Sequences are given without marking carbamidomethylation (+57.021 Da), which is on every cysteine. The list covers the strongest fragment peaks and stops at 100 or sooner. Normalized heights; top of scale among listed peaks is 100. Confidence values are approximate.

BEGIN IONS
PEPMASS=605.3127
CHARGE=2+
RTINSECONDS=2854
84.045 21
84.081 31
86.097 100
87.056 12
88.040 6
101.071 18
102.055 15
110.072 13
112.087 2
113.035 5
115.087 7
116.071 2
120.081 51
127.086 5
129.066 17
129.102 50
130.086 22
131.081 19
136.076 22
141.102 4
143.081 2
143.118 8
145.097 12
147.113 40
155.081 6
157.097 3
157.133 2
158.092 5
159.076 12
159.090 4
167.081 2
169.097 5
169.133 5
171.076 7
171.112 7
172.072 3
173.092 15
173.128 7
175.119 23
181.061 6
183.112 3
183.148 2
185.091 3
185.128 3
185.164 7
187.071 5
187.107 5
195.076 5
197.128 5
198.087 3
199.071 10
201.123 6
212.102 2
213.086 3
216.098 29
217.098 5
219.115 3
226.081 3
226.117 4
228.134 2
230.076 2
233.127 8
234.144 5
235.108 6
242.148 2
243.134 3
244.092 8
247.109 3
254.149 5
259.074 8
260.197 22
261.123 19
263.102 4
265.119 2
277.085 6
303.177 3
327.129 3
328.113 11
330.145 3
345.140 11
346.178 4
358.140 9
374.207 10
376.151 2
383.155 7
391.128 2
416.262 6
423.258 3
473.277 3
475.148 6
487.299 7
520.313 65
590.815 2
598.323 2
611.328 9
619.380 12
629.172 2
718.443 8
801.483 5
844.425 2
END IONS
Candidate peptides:
1. TNEM(+15.99)VVPYLK: 99%
Formula: C54H88N12O17S | Bonds covered: 8 of 9 | Neutral mass: 1208.611 Da | Residues the ladder does not order: T1-N2
Interpreted peaks:
y1: 147.113
y2: 260.197
y3: 423.258
y4: 520.313
y5: 619.380
y6: 718.443
b2: 216.098
b3: 345.140
y1-H2O: 129.102
y1-NH3: 130.086
y7-CH4SO: 801.483
b2-H2O: 198.087
b2-NH3: 199.071
b3-H2O: 327.129
b3-NH3: 328.113
b4-NH3: 475.148
int. M(+15.99)VV: 346.178
int. EM(+15.99)V-H2O: 358.140
int. PYL: 374.207
int. EM(+15.99)V: 376.151
int. NEM(+15.99): 391.128
int. VPYL: 473.277
imm. E-H2O: 84.045
imm. K-NH3: 84.081
imm. L/I: 86.097
imm. N: 87.056
imm. E: 102.055
imm. Y: 136.076

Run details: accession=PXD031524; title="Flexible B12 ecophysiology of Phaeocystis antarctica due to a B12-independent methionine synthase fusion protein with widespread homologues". The analysed material came from Phaeocystis antarctica. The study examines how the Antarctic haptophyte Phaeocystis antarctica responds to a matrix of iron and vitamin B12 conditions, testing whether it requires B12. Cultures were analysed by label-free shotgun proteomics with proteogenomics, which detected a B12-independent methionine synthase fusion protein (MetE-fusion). Peptides were produced with trypsin as the protease. MS used: Q Exactive.